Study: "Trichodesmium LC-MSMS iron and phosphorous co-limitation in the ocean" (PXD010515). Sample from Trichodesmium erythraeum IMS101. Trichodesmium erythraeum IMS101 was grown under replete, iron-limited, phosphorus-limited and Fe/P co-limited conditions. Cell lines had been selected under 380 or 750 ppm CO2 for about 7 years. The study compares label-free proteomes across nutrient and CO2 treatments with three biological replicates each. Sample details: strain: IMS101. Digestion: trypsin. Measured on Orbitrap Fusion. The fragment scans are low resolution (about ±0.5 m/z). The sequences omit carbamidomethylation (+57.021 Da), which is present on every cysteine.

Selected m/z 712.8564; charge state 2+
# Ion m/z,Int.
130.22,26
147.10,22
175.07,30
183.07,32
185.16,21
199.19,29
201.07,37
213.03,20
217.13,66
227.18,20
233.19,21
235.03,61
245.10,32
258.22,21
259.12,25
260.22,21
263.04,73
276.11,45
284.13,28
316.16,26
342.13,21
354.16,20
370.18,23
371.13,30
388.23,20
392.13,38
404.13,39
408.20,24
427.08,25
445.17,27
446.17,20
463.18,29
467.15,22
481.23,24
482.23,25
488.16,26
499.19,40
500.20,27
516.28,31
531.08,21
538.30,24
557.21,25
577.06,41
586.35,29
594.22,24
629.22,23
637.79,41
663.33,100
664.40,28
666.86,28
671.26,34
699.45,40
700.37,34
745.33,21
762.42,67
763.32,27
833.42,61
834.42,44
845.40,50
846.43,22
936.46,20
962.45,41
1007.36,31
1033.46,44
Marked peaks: 147.10 y1+ +K, 388.23 y3+ +QL, 516.28 y4+ +Q, 663.33 y5+ +F, 762.42 y6+ +V, 833.42 y7+ +A, 962.45 y8+ +E, 1033.46 y9+ +A, 263.04 b2+ +FD, 392.13 b3+ +E, 463.18 b4+ +A, 370.18 y3-H2O+, 245.10 b2-H2O+, 445.17 b4-H2O+, 235.03 a2+, 664.40 y5+ isotope, 763.32 y6+ isotope
Potential peptides: {"FDEAEAVFQQLK": 0.99}
Mods: none | Monoisotopic mass: 1423.6983 Da | Bond coverage: 9 of 11 | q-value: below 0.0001 | Species: Trichodesmium erythraeum | Measured neutral mass: 1423.698 Da | Residues the ladder does not order: F1-D2, Q10-L11